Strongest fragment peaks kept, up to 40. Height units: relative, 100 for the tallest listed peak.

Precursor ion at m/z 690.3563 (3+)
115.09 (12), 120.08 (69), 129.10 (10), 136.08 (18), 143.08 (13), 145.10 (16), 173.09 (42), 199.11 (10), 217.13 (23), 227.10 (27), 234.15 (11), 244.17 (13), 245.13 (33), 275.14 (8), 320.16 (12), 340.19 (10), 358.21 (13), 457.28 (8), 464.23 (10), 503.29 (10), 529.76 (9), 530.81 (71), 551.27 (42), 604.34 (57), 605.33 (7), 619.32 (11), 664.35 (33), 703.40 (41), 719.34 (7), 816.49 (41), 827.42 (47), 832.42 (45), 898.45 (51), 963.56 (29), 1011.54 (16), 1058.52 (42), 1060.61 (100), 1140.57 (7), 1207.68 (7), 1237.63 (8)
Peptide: AAEDKFGLPEIAYISTESK
Assignment confidence: 99%
Modifications: none
Chemical formula: C93H145N21O32
Theoretical neutral mass: 2068.0365 Da
Precursor error: +5.1 ppm
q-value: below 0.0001
Protein match: Large ribosomal subunit protein uL3 (rpl3, Q6LX10)
Residues: 313-331
Taxon: Methanococcus maripaludis
Neutral mass: 2068.047 Da
Order not fixed by the main ion series: E3-G7, T16-E17, S18-K19
Assignments:
mz,ion
115.09,a2
120.08,immonium F
129.10,y1-H2O
136.08,immonium Y
143.08,b2
173.09,y3-H2O²⁺
199.11,internal-PE-CO
227.10,internal-PE
234.15,y2
340.19,internal-LPE
464.23,y4
529.76,b10²⁺
551.27,y5
619.32,y11²⁺
664.35,y6
719.34,b7
827.42,y7
832.42,b8
898.45,y8
1011.54,y9
1058.52,b10
1140.57,y10
1237.63,y11

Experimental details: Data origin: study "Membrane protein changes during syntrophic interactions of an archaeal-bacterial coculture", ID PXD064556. Species listed for the study: Nitratidesulfovibrio vulgaris str. Hildenborough and Methanococcus maripaludis S2. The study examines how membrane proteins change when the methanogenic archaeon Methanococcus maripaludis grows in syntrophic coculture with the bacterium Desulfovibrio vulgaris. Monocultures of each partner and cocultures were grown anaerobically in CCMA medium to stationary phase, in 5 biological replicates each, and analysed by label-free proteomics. Sample conditions: treatment: monoculture; material: whole cells; medium: CCMA medium, anaerobic, 37 °C; time: stationary phase. Cleavage enzyme: trypsin. Acquisition details: instrument Orbitrap Exploris 480, fragmentation HCD.